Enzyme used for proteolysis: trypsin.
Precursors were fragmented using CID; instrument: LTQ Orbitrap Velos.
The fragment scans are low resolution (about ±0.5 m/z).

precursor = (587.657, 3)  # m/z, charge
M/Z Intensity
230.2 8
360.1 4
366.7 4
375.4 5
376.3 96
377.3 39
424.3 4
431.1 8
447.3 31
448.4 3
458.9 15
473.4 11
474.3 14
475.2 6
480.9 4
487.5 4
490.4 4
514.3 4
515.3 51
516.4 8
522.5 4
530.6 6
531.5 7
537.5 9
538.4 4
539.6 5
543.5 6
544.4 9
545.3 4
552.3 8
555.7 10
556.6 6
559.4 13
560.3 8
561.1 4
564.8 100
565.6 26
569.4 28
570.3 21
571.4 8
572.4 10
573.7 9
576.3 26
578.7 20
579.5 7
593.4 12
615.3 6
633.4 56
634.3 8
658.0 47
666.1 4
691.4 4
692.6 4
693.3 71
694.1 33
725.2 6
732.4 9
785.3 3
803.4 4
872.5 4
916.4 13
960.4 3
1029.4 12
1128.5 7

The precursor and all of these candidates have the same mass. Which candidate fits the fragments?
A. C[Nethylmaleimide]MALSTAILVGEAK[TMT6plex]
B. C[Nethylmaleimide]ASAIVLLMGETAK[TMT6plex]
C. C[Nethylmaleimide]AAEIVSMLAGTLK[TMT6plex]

A: C[Nethylmaleimide]MALSTAILVGEAK[TMT6plex].

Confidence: confident
Fragment ions: 360.1 [b2] | 376.3 [y1] | 431.1 [b3] | 447.3 [y2] | 448.4 [y2 isotope] | 458.9 [b8++] | 515.3 [y8++ or b9++] | 555.7 [b10-H2O++] | 559.4 [y3-NH3] | 564.8 [b10++] | 576.3 [y3] | 593.4 [b11++] | 615.3 [y4-H2O] | 633.4 [y4] | 634.3 [y4 isotope] | 658.0 [b12++] | 666.1 [y11++] | 693.3 [b13++] | 732.4 [y5] | 785.3 [b7-H2O] | 803.4 [b7] | 916.4 [b8] | 1029.4 [b9] | 1128.5 [b10]